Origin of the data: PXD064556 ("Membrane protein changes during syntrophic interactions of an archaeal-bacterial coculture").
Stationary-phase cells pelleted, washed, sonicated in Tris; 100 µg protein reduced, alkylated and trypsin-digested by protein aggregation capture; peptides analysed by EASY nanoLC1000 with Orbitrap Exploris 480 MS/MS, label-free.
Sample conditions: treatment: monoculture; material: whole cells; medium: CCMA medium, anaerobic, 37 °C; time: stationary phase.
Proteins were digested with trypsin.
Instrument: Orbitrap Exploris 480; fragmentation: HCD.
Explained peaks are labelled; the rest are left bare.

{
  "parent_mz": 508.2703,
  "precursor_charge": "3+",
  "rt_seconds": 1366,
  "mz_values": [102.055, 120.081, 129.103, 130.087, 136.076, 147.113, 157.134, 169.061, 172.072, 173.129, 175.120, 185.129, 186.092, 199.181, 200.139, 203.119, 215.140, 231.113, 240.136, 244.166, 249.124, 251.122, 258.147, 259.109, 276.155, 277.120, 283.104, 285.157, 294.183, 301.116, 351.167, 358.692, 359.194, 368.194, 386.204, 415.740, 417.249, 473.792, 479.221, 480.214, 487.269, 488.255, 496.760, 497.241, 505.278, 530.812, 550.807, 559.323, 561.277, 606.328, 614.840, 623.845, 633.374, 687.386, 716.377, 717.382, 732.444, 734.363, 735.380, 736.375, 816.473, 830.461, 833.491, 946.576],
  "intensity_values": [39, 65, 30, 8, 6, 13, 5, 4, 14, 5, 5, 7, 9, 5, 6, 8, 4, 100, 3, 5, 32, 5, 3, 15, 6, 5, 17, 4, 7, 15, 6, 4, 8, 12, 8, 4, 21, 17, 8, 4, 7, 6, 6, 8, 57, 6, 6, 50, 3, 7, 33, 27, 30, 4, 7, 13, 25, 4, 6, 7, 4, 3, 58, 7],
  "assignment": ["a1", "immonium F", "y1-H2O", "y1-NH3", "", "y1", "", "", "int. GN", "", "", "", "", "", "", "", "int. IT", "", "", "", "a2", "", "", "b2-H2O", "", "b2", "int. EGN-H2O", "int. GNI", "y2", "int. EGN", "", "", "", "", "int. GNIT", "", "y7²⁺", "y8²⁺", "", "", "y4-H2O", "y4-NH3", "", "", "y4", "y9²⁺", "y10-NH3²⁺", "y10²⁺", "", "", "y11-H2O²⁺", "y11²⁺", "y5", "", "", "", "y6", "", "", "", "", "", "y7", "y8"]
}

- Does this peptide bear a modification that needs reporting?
  No, none to report.

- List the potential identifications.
  EFEGNITVKPNFK
Reliability: near certain, 99%

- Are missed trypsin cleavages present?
  Zero missed sites.

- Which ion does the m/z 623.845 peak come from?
  m/z 623.845 represents y11²⁺, namely the last 11 residues (EGNITVKPNFK), charge 2+.